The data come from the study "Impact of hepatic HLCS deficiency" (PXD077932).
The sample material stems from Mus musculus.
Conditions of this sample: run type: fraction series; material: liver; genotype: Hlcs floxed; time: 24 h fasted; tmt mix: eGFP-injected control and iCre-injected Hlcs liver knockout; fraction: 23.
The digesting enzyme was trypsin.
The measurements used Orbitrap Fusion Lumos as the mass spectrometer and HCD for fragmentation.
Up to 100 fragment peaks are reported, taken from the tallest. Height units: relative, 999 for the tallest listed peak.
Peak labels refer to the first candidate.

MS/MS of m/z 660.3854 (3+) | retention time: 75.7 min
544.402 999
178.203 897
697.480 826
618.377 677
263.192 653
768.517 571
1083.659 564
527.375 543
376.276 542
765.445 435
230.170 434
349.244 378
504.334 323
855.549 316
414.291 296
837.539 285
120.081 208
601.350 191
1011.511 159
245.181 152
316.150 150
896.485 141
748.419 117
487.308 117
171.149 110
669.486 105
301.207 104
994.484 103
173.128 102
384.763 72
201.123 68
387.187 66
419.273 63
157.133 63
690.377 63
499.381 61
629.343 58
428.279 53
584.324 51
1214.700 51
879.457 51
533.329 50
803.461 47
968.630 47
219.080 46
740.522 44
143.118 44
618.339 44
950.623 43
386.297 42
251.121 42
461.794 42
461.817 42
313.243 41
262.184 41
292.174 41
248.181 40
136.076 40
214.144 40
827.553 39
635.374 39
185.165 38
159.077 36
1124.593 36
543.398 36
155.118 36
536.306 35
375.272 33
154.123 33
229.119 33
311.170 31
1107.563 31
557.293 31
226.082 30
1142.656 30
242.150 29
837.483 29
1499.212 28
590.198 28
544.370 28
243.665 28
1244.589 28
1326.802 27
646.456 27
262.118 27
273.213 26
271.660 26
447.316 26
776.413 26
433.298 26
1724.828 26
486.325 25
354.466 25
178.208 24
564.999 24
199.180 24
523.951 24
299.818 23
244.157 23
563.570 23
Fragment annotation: [(376.276, "y1 +K(+229.16)"), (504.334, "y2 +Q"), (618.377, "y3 +N"), (765.445, "y4 +F"), (896.485, "y5 +M"), (1011.511, "y6 +D"), (1124.593, "y7 +L"), (301.207, "b1 +(+229.16)-A"), (414.291, "b2 +L"), (527.375, "b3 +L"), (697.480, "b4 +K(+42.01)"), (349.244, "b4++"), (768.517, "b5 +A"), (384.763, "b5++"), (855.549, "b6 +S"), (428.279, "b6++"), (968.630, "b7 +L"), (1083.659, "b8 +D"), (1214.700, "b9 +M"), (486.325, "y2-H2O"), (487.308, "y2-NH3"), (244.157, "y2-NH3++"), (601.350, "y3-NH3"), (748.419, "y4-NH3"), (879.457, "y5-NH3"), (994.484, "y6-NH3"), (1107.563, "y7-NH3"), (837.539, "b6-H2O"), (419.273, "b6-H2O++"), (950.623, "b7-H2O"), (533.329, "b8-H2O++"), (273.213, "a1"), (386.297, "a2"), (499.381, "a3"), (669.486, "a4"), (740.522, "a5"), (827.553, "a6"), (159.077, "int(AS)"), (173.128, "int(SL-CO)"), (201.123, "int(SL)"), (229.119, "int(LD)"), (242.150, "int(K(+42.01)A)"), (262.118, "int(FN)"), (316.150, "int(SLD)"), (387.187, "int(ASLD)"), (120.081, "immonium F"), (143.118, "immonium K(ac)"), (230.170, "intact tag")]
Candidate: (+229.16)-ALLK(+42.01)ASLDMFNQK(+229.16)
Reliability: 0.90
Modified residues: a TMT 6/10/11-plex tag on the N-terminus, acetylation on K4 and a TMT 6/10/11-plex tag on K13; Theoretical neutral mass: 1978.1327 Da; Bonds covered: 12 of 12; Protein match: Hydroxymethylglutaryl-CoA synthase, mitochondrial (Hmgcs2, P54869); Protein positions: 355-367; Order taken from the database: none